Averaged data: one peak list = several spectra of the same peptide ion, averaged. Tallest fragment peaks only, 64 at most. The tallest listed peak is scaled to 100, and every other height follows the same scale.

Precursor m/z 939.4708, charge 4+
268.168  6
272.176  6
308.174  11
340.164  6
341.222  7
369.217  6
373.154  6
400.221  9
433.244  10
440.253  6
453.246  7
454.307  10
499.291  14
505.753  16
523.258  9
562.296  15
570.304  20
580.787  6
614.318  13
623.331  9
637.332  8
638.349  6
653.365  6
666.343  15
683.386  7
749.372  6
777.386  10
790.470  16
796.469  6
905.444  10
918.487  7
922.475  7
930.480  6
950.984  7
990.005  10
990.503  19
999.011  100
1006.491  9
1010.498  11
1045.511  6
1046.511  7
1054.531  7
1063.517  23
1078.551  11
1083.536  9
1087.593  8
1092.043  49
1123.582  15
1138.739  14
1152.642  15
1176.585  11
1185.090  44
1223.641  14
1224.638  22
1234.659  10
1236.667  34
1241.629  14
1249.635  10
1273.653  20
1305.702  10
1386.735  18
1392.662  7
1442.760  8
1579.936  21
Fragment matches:
  433.244 y4+
  570.304 y5+ +H
  683.386 y6+ +I
  796.469 y7+ +L
  1087.593 y9+ +YQ
  1234.659 y10+ +F
  1305.702 y11+ +A
  653.365 y11++
  1442.760 y12+ +H
  999.011 y18++
  666.343 y18+++
  1092.043 y20++ +GE
  1185.090 y21++ +W
  1241.629 y22++ +I
  400.221 b4+
  499.291 b5+ +V
  614.318 b6+ +D
  777.386 b7+ +Y
  905.444 b8+ +Q
  1006.491 b9+ +T
  1063.517 b10+ +G
  580.787 b11++ +P
  1273.653 b12+ +I
  637.332 b12++
  1386.735 b13+ +I
  990.005 y18-H2O++
  990.503 y18-NH3++
  1054.531 y19-H2O++
  1083.536 y20-NH3++
  1176.585 y21-NH3++
  1045.511 b10-H2O+
  523.258 b10-H2O++
  268.168 internal-GPI
  369.217 internal-TGPI
  373.154 internal-WGE
  1046.511 b10-H2O+ isotope
Possible sequences:
* N[+0.9840]GKVVDYQTGPIIWGEPGTNGQHAFYQLIHQGTK, 99%
PTMs: deamidation on N1
Calculated mass: 3753.8540 Da
Bonds covered: 20 of 33
Residues the ladder does not order: N1-V4, G15-E16, P17-Q22, Y26-Q27, Q31-K34

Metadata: The biological source of the sample is Escherichia coli. Fragmentation was carried out by HCD.